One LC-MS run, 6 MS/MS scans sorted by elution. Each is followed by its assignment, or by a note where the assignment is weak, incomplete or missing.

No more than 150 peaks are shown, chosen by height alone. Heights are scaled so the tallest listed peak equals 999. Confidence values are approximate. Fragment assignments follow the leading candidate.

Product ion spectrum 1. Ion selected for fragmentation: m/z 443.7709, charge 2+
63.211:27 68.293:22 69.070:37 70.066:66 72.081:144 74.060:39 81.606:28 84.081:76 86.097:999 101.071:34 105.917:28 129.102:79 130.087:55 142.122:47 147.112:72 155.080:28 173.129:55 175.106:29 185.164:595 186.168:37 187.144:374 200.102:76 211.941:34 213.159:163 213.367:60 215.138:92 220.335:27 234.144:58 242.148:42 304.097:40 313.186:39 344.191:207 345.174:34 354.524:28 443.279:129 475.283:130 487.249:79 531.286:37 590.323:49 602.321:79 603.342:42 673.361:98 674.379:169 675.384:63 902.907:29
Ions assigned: {"86.097": "Imm-L/I", "185.164": "a2", "344.191": "y3-18", "674.379": "y6", "213.159": "b2", "72.081": "Imm-V", "475.283": "y4", "129.102": "y1-18", "200.102": "internal AQ", "84.081": "Imm-K-17", "147.112": "y1", "675.384": "y6 isotope", "234.144": "y2", "130.087": "y1-17", "603.342": "y5", "242.148": "internal QL", "313.186": "internal AQL", "186.168": "a2 isotope", "101.071": "Imm-Q", "345.174": "y3-17"}
First choice: IVAQLQSK
Reliability: 0.90
Other candidates: n/a
Share of listed intensity explained: 67%; Precursor neutral mass: 885.527 Da

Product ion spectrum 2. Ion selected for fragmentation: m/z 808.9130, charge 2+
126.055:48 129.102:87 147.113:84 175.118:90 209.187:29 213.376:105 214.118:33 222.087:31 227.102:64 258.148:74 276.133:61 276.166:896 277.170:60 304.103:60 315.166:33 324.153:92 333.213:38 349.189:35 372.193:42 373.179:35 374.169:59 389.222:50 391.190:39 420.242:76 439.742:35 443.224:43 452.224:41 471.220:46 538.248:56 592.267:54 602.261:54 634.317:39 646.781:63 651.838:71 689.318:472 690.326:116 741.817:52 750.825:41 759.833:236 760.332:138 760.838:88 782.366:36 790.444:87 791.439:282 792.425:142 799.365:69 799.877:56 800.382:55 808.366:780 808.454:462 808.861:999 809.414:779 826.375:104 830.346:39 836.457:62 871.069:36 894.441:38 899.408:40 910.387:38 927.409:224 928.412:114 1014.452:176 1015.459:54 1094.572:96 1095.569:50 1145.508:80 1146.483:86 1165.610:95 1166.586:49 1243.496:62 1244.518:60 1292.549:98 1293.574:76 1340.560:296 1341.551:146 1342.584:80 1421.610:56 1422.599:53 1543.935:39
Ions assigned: {"1094.572": "y9", "1165.610": "y10", "129.102": "y1-18", "147.113": "y1", "258.148": "y2-18", "651.838": "y11^2+", "836.457": "b8", "538.248": "y4", "1095.569": "y9 isotope", "452.224": "b4", "315.166": "b3", "214.118": "b2"}
First choice: VNTHASIIKDFDEK
Reliability: 0.90
Other candidates: n/a
Share of listed intensity explained: 8%; Precursor neutral mass: 1615.811 Da

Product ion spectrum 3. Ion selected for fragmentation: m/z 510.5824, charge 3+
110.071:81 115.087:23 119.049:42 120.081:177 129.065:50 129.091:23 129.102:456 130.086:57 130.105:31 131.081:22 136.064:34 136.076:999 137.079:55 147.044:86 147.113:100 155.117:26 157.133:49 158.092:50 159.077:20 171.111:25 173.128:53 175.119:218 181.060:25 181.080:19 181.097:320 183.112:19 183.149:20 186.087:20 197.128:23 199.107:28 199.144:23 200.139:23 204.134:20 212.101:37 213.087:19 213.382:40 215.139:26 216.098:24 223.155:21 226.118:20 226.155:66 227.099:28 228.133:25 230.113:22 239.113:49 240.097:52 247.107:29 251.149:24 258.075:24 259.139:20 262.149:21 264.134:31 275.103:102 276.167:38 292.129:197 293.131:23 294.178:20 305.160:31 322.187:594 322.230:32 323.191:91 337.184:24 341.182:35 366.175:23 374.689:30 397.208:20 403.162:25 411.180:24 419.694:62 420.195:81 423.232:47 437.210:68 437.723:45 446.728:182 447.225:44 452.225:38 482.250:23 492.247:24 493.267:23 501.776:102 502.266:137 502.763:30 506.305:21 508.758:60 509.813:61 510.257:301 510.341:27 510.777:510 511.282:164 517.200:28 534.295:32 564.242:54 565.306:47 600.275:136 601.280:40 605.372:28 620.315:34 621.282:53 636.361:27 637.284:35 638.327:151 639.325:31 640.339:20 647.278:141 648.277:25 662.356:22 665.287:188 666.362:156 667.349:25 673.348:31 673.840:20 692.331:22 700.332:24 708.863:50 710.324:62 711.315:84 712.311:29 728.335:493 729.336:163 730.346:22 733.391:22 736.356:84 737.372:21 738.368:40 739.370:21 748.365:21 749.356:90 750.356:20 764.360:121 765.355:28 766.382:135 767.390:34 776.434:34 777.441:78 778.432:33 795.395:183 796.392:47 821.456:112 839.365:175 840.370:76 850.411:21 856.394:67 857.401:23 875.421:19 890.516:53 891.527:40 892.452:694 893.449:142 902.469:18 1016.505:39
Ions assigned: {"136.076": "Imm-Y", "175.119": "y1", "665.287": "b5", "120.081": "Imm-F", "638.327": "y5", "647.278": "b5-18", "766.382": "y6", "764.360": "b6", "749.356": "y6-17", "137.079": "Imm-Y isotope", "564.242": "b4", "158.092": "y1-17", "423.232": "y3", "276.167": "y2", "767.390": "y6 isotope", "620.315": "y5-18", "639.325": "y5 isotope", "374.689": "y6-18^2+", "648.277": "b5-18 isotope", "492.247": "internal YTVQ", "748.365": "y6-18", "259.139": "y2-17", "750.356": "y6-17 isotope"}
First choice: DREYTVQQSFTR
Reliability: 0.95
Other candidates: n/a
Share of listed intensity explained: 23%; Protein: DNA recombination protein RmuC (CJ263_17695, A0A223V9B7); Residues: 215-226; Precursor neutral mass: 1528.725 Da

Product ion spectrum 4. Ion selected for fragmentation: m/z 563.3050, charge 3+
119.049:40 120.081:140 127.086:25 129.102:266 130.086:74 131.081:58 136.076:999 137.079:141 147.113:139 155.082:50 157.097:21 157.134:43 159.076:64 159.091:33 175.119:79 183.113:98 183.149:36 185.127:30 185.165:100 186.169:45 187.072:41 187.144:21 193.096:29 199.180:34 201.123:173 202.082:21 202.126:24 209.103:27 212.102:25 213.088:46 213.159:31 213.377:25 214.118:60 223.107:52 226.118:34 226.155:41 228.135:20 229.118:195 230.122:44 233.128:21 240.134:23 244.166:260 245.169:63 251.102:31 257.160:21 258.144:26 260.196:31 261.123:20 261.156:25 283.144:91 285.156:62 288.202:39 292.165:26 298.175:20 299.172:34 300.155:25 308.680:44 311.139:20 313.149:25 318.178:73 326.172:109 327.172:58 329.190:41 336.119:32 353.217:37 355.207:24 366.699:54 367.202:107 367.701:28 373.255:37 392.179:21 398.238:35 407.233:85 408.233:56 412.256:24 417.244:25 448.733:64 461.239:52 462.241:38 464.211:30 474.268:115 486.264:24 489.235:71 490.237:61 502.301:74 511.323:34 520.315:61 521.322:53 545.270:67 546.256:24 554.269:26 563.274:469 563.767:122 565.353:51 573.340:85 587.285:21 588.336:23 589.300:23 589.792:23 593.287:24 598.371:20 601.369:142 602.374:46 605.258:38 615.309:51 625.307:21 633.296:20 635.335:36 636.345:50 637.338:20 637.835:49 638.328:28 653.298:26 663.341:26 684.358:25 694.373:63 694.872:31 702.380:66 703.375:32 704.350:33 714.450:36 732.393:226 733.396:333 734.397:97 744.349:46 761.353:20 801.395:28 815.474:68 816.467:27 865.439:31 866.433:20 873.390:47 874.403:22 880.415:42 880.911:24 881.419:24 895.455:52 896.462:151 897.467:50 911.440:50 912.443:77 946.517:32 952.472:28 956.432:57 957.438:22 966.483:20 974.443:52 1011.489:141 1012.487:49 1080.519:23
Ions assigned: {"601.369": "y5", "175.119": "y1", "502.301": "y4", "956.432": "b8-18", "974.443": "b8", "615.309": "b5", "873.390": "b7", "602.374": "y5 isotope", "744.349": "b6", "373.255": "y3", "714.450": "y6", "486.264": "b4", "957.438": "b8-18 isotope", "257.160": "y2-17"}
First choice: RTDLEEETIVEVVR
Reliability: 0.90
Other candidates: n/a
Share of listed intensity explained: 8%; Protein: Transcription termination/antitermination protein NusA (nusA, A0A223V2F6); Residues: 389-402; Precursor neutral mass: 1686.893 Da

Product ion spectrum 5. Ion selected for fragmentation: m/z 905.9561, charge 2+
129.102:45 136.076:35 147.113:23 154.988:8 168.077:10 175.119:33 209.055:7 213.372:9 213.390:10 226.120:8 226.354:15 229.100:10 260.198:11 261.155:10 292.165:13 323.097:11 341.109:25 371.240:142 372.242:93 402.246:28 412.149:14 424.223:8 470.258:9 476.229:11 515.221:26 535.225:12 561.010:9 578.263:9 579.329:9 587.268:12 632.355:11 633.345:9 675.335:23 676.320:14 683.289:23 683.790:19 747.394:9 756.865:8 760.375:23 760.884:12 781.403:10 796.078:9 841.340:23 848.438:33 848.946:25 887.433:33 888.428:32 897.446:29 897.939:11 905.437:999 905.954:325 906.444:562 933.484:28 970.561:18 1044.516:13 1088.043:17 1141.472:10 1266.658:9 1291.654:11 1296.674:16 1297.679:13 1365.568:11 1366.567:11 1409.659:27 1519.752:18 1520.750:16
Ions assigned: {"905.954": "p^2+", "129.102": "y1-18", "136.076": "Imm-Y", "897.446": "p-17^2+", "933.484": "y9", "760.375": "y14^2+", "147.113": "y1", "1519.752": "y14", "1520.750": "y14 isotope", "292.165": "b2", "587.268": "internal PMMNI", "260.198": "y2", "1291.654": "y12", "632.355": "y6", "747.394": "y7"}
First choice: KYPMMNISVDGDTVIK
Reliability: 0.90
Other candidates: n/a
Share of listed intensity explained: 19%; Precursor neutral mass: 1809.898 Da

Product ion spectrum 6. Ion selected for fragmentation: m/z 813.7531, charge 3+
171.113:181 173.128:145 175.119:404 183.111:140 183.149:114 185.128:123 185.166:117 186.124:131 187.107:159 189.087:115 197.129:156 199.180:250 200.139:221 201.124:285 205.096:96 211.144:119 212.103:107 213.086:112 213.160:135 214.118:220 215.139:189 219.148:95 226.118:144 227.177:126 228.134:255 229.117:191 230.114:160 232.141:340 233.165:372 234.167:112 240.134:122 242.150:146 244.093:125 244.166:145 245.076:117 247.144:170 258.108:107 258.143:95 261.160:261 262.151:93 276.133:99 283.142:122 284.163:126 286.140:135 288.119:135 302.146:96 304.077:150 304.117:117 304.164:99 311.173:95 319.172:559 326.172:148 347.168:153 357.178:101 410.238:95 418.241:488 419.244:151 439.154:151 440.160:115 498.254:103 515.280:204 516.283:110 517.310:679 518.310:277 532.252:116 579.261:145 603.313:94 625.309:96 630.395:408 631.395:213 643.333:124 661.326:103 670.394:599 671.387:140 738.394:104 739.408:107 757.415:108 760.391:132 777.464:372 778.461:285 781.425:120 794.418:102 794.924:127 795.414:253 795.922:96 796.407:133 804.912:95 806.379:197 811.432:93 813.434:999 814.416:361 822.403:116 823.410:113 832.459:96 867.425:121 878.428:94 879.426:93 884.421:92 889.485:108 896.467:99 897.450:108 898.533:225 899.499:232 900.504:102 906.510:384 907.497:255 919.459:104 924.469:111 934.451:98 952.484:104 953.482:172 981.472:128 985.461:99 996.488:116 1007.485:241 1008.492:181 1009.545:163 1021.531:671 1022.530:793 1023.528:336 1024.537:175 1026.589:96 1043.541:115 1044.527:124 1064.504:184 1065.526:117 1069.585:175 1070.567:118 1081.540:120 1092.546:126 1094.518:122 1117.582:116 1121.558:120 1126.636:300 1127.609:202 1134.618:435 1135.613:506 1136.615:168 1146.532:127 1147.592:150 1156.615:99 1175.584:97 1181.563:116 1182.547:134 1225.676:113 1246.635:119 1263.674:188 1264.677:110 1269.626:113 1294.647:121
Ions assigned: no ion series assigned
First choice: no peptide assigned
Precursor neutral mass: 2438.237 Da

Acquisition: organism=Maribacter sp. MAR_2009_72. The study asks how particle-associated Maribacter strains degrade laminarin without a canonical polysaccharide utilization locus. Maribacter sp. MAR_2009_72 was grown on limiting casamino acids alone or with added laminarin, glucose or galactose, in triplicate cultures, and whole-cell proteomes were compared. Sample details: strain: MAR_2009_72 (DSM 29384); material: cells; medium: HaHa_100V with 0.3 g/L casamino acids; treatment: galactose; dose: 2 g/L; time: harvest at OD600 0.25. Proteins were proteolysed with trypsin. Setup: Q Exactive HF, HCD.